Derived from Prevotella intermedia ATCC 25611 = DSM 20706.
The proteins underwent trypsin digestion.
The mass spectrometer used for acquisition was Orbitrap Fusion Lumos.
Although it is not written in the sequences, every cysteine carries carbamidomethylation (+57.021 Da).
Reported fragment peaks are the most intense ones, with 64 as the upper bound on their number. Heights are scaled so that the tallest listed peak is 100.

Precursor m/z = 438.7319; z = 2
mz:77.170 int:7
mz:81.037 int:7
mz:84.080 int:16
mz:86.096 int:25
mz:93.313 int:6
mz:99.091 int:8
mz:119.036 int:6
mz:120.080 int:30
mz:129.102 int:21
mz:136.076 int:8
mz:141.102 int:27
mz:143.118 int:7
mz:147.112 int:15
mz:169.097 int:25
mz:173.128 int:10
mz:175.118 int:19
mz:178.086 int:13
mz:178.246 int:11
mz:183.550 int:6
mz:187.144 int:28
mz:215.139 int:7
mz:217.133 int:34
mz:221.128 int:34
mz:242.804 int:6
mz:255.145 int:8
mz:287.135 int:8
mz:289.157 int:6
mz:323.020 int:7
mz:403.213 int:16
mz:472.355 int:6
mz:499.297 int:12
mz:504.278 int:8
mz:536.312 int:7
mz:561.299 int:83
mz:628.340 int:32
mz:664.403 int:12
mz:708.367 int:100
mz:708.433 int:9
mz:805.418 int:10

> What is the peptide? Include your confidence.
1) APFGSLER [confident]

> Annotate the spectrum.
- y1 +R, 175.12
- y4 +SLE, 504.28
- y5 +G, 561.30
- y6 +F, 708.37
- y7 +P, 805.42
- y7++, 403.21
- b2 +AP, 169.10
- y2-NH3, 287.14
- a2, 141.10
- imm(L/I), 86.10
- imm(F), 120.08